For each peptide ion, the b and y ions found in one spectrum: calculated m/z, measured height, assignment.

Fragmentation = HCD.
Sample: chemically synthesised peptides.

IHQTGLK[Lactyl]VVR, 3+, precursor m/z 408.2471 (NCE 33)
175.12:58.8 "y1"
187.13:0.6 "y3^2"
251.15:35.4 "b2"
274.19:45.6 "y2"
287.19:7.8 "y4^2"
343.73:1.5 "y5^2"
373.26:100.0 "y3"
379.21:24.9 "b3"
480.26:4.5 "b4"
537.28:27.2 "b5"
573.37:78.4 "y4"
650.36:18.2 "b6"
686.46:6.9 "y5"
743.48:4.1 "y6"
844.53:1.6 "y7"
850.48:2.1 "b7"

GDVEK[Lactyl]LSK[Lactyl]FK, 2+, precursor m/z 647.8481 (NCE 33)
147.11:20.5 "y1"
173.06:8.8 "b2"
272.12:19.4 "b3"
294.18:42.2 "y2"
301.15:9.7 "b5^2"
401.17:10.5 "b4"
447.77:6.7 "y6^2"
494.30:30.2 "y3"
512.29:2.5 "y7^2"
581.33:100.0 "y4"
601.28:9.6 "b5"
694.41:94.8 "y5"
714.37:1.9 "b6"
894.53:72.2 "y6"
1023.57:57.9 "y7"
1122.64:5.4 "y8"

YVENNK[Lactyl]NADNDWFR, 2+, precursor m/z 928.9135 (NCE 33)
175.12:39.4 "y1"
263.14:34.6 "b2"
322.19:25.5 "y2"
392.18:8.5 "b3"
508.27:60.0 "y3"
623.29:9.8 "y4"
737.34:58.0 "y5"
820.38:4.4 "b6"
852.36:41.5 "y6"
923.40:50.0 "y7"
1037.44:100.0 "y8"
1237.56:42.9 "y9"
1351.60:29.0 "y10"
1465.65:23.8 "y11"
1594.69:22.3 "y12"

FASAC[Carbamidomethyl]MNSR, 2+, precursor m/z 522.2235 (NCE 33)
175.12:14.2 "y1"
219.11:23.6 "b2"
262.15:4.3 "y2"
306.14:7.3 "b3"
334.14:8.6 "y5^2"
369.65:2.7 "y6^2"
376.19:9.5 "y3"
413.17:1.7 "y7^2"
507.23:18.5 "y4"
667.27:37.0 "y5"
668.25:9.4 "b6"
738.30:24.1 "y6"
825.33:100.0 "y7"
896.37:22.5 "y8"

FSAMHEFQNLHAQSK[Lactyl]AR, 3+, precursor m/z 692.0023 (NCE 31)
175.12:66.5 "y1"
235.11:22.1 "b2"
246.16:37.3 "y2"
306.14:23.4 "b3"
435.23:30.0 "y7^2"
489.71:7.4 "b8^2"
491.78:4.9 "y8^2"
533.30:26.7 "y4"
546.73:3.4 "b9^2"
548.80:13.6 "y9^2"
574.24:14.1 "b5"
603.27:3.8 "b10^2"
661.36:36.1 "y5"
671.80:9.8 "b11^2"
686.36:41.8 "y11^2"
703.29:17.9 "b6"
732.40:100.0 "y6"
750.88:30.0 "y12^2"
771.35:3.6 "b13^2"
819.41:75.1 "y13^2"
850.36:8.5 "b7"
869.46:36.2 "y7"
884.93:11.5 "y14^2"
914.93:1.8 "b15^2"
920.45:16.1 "y15^2"
963.97:9.3 "y16^2"
978.41:5.1 "b8"
982.54:6.2 "y8"
1092.46:15.4 "b9"
1096.59:8.4 "y9"
1205.54:17.5 "b10"
1224.64:9.3 "y10"
1371.71:3.0 "y11"
1500.76:1.7 "y12"

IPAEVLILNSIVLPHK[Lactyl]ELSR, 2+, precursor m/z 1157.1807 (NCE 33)
175.12:24.8 "y1"
211.14:7.7 "b2"
262.15:3.7 "y2"
282.18:6.5 "b3"
375.24:6.1 "y3"
411.22:29.7 "b4"
504.28:5.4 "y4"
510.29:100.0 "b5"
623.38:89.2 "b6"
704.39:7.7 "y5"
736.46:37.0 "b7"
841.45:5.7 "y6"
849.54:6.2 "b8"
938.51:95.0 "y7"
963.59:5.1 "b9"
1050.62:5.2 "b10"
1051.59:38.9 "y8"
1100.64:3.3 "y19^2"
1150.66:54.2 "y9"
1263.74:22.7 "y10"
1350.77:37.1 "y11"
1464.82:66.8 "y12"
1577.90:76.9 "y13"
1690.98:32.1 "y14"
1804.07:22.6 "y15"
1903.14:3.4 "y16"

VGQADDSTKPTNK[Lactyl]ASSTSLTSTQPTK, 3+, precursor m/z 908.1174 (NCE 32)
147.11:12.1 "y1"
157.10:27.1 "b2"
173.11:1.2 "y3^2"
248.16:9.1 "y2"
285.16:84.6 "b3"
345.21:100.0 "y3"
356.19:17.1 "b4"
471.22:13.7 "b5"
473.27:9.7 "y4"
574.32:10.5 "y5"
586.25:8.1 "b6"
661.35:55.2 "y6"
673.28:7.6 "b7"
707.84:12.2 "b13^2"
743.36:1.9 "b14^2"
762.40:63.7 "y7"
774.33:8.4 "b8"
786.88:0.9 "b15^2"
830.39:8.2 "b16^2"
875.48:29.6 "y8"
880.92:2.2 "b17^2"
910.97:0.5 "y17^2"
975.01:5.1 "y18^2"
980.98:0.9 "b19^2"
999.47:1.1 "b10"
1025.54:5.9 "y19^2"
1063.56:36.7 "y10"
1069.05:15.2 "y20^2"
1075.02:1.5 "b21^2"
1100.52:3.9 "b11"
1126.57:19.3 "y21^2"
1150.59:26.5 "y11"
1184.08:15.3 "y22^2"
1214.56:11.0 "b12"
1219.60:25.7 "y23^2"
1237.63:69.4 "y12"
1283.63:2.4 "y24^2"
1288.62:6.0 "b25^2"
1308.66:27.8 "y13"
1312.14:14.8 "y25^2"
1414.68:1.8 "b13"
1485.72:0.5 "b14"
1508.78:2.4 "y14"
1659.78:1.9 "b16"
1820.92:14.9 "y17"

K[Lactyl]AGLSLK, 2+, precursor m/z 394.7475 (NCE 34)
147.11:100.0 "y1"
260.20:45.3 "y2"
272.16:11.4 "b2"
329.18:39.6 "b3"
347.23:26.8 "y3"
460.31:7.6 "y4"
517.33:44.7 "y5"

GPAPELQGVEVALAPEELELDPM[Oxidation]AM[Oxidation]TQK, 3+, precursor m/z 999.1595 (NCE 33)
147.11:10.5 "y1"
155.08:4.4 "b2"
226.12:9.2 "b3"
275.17:6.1 "y2"
376.22:16.2 "y3"
419.69:16.7 "y7^2"
452.21:6.4 "b5"
523.25:14.3 "y4"
565.30:7.8 "b6"
594.29:15.0 "y5"
598.27:38.2 "y10^2"
693.36:12.6 "b7"
741.33:3.1 "y6"
750.38:4.5 "b8"
832.38:5.6 "y14^2"
838.38:100.0 "y7"
849.45:14.9 "b9"
953.41:39.9 "y8"
978.49:40.4 "b10"
1066.49:32.0 "y9"
1077.56:29.2 "b11"
1148.59:49.1 "b12"
1195.53:18.5 "y10"
1261.68:17.0 "b13"
1308.62:7.9 "y11"
1332.72:43.5 "b14"
1437.66:5.4 "y12"
1558.81:2.7 "b16"
1566.70:2.9 "y13"
1663.76:8.9 "y14"
1687.85:1.8 "b17"

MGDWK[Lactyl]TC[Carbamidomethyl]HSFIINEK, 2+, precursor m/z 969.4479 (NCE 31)
147.11:100.0 "y1"
189.07:16.6 "b2"
276.16:24.6 "y2"
304.10:47.7 "b3"
390.20:100.0 "y3"
503.28:60.8 "y4"
574.28:3.6 "y9^2"
616.37:36.8 "y5"
624.81:1.5 "y10^2"
690.29:9.9 "b5"
724.86:3.5 "y11^2"
763.43:19.3 "y6"
774.85:10.1 "b12^2"
791.34:5.6 "b6"
831.87:14.0 "b13^2"
850.47:24.6 "y7"
987.53:7.2 "y8"
1088.43:4.1 "b8"
1175.46:1.4 "b9"
1248.60:4.6 "y10"
1322.53:4.8 "b10"
1634.80:11.9 "y12"

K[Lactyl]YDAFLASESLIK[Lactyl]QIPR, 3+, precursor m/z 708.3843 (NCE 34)
175.12:33.0 "y1"
272.17:100.0 "y2"
357.22:8.6 "y5^2"
364.19:6.6 "b2"
385.26:20.9 "y3"
405.71:4.1 "b6^2"
413.76:4.8 "y6^2"
441.22:7.9 "b7^2"
479.21:13.3 "b3"
484.74:3.1 "b8^2"
513.31:41.7 "y4"
550.25:11.9 "b4"
697.32:28.4 "b5"
713.43:78.4 "y5"
787.45:4.1 "y13^2"
810.40:25.7 "b6"
826.51:86.3 "y6"
881.44:16.3 "b7"
939.60:20.6 "y7"
968.47:3.2 "b8"
1026.63:36.3 "y8"
1155.67:9.4 "y9"
1184.55:4.2 "b10"
1242.71:12.0 "y10"
1313.74:3.9 "y11"